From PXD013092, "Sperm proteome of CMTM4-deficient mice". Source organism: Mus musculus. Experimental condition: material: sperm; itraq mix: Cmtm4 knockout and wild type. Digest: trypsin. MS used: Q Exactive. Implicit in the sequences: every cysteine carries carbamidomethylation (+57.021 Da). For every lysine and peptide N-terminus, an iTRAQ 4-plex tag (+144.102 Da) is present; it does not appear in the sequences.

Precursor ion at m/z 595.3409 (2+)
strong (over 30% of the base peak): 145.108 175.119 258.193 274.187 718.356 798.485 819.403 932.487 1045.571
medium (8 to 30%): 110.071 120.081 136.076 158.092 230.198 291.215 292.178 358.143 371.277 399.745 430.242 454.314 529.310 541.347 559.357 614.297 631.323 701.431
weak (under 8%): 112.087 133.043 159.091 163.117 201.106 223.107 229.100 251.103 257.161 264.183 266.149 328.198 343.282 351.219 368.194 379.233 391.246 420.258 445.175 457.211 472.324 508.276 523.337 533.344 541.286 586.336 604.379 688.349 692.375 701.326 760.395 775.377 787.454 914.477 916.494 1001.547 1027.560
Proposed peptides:
#1 LLTSPMEVR (0.99)
Modified residues: only the fixed ones
Chemical formula: C49[13C]3H92N13[15N]O15S
Calculated monoisotopic mass: 1188.6658 Da
Share of listed intensity explained: 60%
Backbone bonds with an ion: 7 of 8
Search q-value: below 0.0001
Protein's organism: Mus musculus
Measured neutral mass: 1188.667 Da
Residues whose order the peaks leave open: P5-M6
Identified fragments:
- 112.087: R-NH3 immonium
- 145.108: cleaved tag
- 158.092: y1-NH3+
- 175.119: y1+
- 201.106: internal PM-CO
- 229.100: internal PM
- 230.198: a1+
- 257.161: y2-NH3+
- 258.193: b1+
- 274.187: y2+
- 343.282: a2+
- 358.143: internal PME
- 371.277: b2+
- 445.175: internal SPME
- 454.314: b3-H2O+
- 457.211: internal PMEV
- 472.324: b3+
- 541.347: b4-H2O+
- 559.357: b4+
- 586.336: prec-H2O++
- 614.297: y5-NH3+
- 631.323: y5+
- 701.326: y6-NH3+
- 718.356: y6+
- 787.454: b6+
- 819.403: y7+
- 914.477: y8-H2O+
- 916.494: b7+
- 932.487: y8+